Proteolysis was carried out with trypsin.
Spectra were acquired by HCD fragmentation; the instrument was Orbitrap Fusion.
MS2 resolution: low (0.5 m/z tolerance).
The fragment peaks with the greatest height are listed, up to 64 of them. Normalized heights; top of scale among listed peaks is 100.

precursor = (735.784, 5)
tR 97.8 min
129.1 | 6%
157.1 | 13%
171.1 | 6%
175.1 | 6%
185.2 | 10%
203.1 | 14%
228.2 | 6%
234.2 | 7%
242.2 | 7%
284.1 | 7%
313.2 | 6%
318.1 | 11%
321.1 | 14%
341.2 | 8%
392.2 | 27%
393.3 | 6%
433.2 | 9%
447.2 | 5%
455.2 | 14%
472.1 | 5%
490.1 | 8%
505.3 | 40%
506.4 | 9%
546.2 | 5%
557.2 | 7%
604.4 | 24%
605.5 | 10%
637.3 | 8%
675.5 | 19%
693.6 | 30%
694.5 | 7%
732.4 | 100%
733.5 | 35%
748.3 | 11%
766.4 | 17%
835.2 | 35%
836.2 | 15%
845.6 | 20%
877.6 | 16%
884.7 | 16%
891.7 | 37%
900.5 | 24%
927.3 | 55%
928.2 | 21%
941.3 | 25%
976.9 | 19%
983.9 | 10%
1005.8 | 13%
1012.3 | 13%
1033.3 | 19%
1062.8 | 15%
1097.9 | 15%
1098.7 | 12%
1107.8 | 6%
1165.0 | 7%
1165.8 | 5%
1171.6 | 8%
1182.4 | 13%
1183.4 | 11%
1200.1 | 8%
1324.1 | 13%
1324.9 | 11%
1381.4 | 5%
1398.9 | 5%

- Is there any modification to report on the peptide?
  No, there is none to report.

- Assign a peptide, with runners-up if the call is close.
  SDDDGFEIVPIEDPAKHRILDPEGLALGAVIASSK
Conf.: 0.99

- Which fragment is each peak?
  - 129.1: y1-H2O
- 175.1: a2
- 185.2: b2-H2O
- 203.1: b2
- 234.2: y2
- 318.1: b3
- 321.1: y3
- 392.2: y4
- 393.3: y4 M+1
- 433.2: b4
- 472.1: b5-H2O
- 490.1: b5
- 505.3: y5
- 506.4: y5 M+1
- 604.4: y6
- 605.5: y6 M+1
- 637.3: b6
- 675.5: y7
- 732.4: y8
- 733.5: y8 M+1
- 766.4: b7
- 845.6: y9
- 1062.8: y30+++
- 1182.4: b21++
- 1324.1: b24++
- 1398.9: y27++

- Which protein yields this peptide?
  pre-rRNA 2'-O-ribose RNA methyltransferase FTSJ3 (FTSJ3, Q8IY81), residues 644 to 678.

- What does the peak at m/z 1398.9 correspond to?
  For m/z 1398.9, the assignment is y27++: the last 27 residues (VPIEDPAKHRILDPEGLALGAVIASSK), charge 2+.

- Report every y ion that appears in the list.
  y2, y3, y4, y5, y6, y7, y8, y9, y27 and y30.